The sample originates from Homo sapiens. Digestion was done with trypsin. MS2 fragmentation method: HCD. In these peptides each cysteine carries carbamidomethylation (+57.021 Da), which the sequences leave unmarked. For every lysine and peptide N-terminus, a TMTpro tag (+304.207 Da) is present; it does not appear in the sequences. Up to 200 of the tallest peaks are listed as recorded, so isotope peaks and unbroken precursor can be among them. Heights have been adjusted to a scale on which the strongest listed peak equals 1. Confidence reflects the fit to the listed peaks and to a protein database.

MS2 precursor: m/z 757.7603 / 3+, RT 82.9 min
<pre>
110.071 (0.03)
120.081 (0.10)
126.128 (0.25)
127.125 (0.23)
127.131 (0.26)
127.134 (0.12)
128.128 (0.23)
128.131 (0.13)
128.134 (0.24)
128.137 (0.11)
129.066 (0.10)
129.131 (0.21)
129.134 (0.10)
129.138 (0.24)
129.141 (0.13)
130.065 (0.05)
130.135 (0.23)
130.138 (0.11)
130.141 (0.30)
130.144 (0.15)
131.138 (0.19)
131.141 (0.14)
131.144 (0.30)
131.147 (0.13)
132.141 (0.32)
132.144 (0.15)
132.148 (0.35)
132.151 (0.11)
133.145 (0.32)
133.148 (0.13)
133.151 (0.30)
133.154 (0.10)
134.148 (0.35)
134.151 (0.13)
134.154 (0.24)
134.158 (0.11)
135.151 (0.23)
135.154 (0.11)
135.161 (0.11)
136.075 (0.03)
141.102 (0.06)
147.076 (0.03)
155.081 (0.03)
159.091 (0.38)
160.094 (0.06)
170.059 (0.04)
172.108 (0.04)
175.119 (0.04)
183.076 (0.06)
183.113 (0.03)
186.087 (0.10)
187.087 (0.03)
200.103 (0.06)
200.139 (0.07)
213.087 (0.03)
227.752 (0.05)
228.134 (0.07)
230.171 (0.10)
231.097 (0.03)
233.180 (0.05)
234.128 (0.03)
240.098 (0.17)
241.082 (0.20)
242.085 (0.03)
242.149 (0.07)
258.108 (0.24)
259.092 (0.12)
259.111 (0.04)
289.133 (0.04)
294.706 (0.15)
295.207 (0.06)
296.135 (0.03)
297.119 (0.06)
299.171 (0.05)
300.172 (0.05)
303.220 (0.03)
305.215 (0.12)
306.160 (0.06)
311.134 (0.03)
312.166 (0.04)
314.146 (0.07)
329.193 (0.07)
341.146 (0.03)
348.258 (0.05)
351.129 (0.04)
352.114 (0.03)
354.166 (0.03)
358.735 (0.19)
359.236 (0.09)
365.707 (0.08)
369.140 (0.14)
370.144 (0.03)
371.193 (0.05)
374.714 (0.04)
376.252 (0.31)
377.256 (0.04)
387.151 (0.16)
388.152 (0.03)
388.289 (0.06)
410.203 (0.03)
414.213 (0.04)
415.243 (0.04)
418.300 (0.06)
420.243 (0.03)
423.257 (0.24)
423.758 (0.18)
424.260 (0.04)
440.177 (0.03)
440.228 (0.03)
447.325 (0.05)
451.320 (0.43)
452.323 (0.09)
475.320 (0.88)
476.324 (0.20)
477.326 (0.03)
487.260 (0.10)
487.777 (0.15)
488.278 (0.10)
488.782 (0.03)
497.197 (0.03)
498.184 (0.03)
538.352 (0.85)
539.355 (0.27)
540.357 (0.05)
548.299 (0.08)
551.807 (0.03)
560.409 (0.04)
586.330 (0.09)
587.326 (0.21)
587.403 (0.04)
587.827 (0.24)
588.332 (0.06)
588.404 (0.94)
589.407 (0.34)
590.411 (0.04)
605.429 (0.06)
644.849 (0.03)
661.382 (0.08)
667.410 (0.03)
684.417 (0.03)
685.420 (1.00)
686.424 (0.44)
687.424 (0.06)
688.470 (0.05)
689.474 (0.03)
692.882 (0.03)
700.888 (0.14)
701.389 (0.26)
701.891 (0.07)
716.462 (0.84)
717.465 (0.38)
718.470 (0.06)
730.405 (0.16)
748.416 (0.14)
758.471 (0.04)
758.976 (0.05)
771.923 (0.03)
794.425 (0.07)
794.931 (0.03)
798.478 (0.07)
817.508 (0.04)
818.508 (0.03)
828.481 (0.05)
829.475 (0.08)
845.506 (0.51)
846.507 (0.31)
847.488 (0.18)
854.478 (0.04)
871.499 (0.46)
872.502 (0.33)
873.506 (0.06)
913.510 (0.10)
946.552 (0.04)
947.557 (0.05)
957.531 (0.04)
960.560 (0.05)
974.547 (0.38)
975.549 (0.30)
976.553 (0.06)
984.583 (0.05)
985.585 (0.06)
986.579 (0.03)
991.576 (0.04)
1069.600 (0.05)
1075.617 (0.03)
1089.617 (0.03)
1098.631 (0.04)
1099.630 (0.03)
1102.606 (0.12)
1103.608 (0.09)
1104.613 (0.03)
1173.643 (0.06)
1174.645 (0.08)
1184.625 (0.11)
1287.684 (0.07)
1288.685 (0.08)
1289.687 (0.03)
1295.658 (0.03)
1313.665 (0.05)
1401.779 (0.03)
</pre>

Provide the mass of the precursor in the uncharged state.
2270.259 Da, which is the difference m/z − 1.00728 multiplied by 3.

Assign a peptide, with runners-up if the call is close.
AVLQEEQANLWFSK 99%

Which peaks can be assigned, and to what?
120.081 F immonium | 126.128 reporter | 127.125 reporter | 127.131 reporter | 127.134 reporter | 128.128 reporter | 128.131 reporter | 128.134 reporter | 128.137 reporter | 129.131 reporter | 129.134 reporter | 129.138 reporter | 129.141 reporter | 130.135 reporter | 130.138 reporter | 130.141 reporter | 130.144 reporter | 131.138 reporter | 131.141 reporter | 131.144 reporter | 131.147 reporter | 132.141 reporter | 132.144 reporter | 132.148 reporter | 132.151 reporter | 133.145 reporter | 133.148 reporter | 133.151 reporter | 133.154 reporter | 134.148 reporter | 134.151 reporter | 134.154 reporter | 134.158 reporter | 135.151 reporter | 135.154 reporter | 135.161 reporter | 159.091 W immonium | 160.094 W immonium M+1 | 172.108 int QA-CO | 186.087 int AN | 200.103 int QA | 200.139 int NL-CO | 228.134 int NL | 231.097 int EE-CO | 240.098 int QE-H2O | 241.082 int EE-H2O | 242.085 int EE-H2O M+1 | 242.149 int LQ | 258.108 int QE | 259.092 int EE | 259.111 int QE M+1 | 299.171 int ANL | 300.172 int LW | 305.215 intact tag | 314.146 int QAN | 348.258 a1 | 369.140 int QEE-H2O | 370.144 int QEE-H2O M+1 | 371.193 int LQE | 376.252 b1 | 377.256 b1 M+1 | 387.151 int QEE | 388.152 int QEE M+1 | 414.213 int NLW | 447.325 a2 | 451.320 y1 | 452.323 y1 M+1 | 475.320 b2 | 476.324 b2 M+1 | 477.326 b2 M+2 | 538.352 y2 | 539.355 y2 M+1 | 540.357 y2 M+2 | 560.409 a3 | 588.404 b3 | 589.407 b3 M+1 | 590.411 b3 M+2 | 667.410 y3-H2O | 685.420 y3 | 686.424 y3 M+1 | 687.424 y3 M+2 | 688.470 a4 | 689.474 a4 M+1 | 716.462 b4 | 717.465 b4 M+1 | 718.470 b4 M+2 | 817.508 a5 | 818.508 a5 M+1 | 828.481 b5-NH3 | 845.506 b5 | 846.507 b5 M+1 | 854.478 y4-NH3 | 871.499 y4 | 872.502 y4 M+1 | 873.506 y4 M+2 | 946.552 a6 | 974.547 b6 | 975.549 b6 M+1 | 976.553 b6 M+2 | 984.583 y5 | 1098.631 y6 | 1099.630 y6 M+1 | 1102.606 b7 | 1103.608 b7 M+1 | 1104.613 b7 M+2 | 1173.643 b8 | 1174.645 b8 M+1 | 1287.684 b9 | 1288.685 b9 M+1 | 1289.687 b9 M+2

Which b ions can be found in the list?
b1, b2, b3, b4, b5, b6, b7, b8 and b9.

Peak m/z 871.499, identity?
Peak m/z 871.499 -> y4: the last 4 residues (WFSK), charge 1+.

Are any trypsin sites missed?
Missed sites: 0.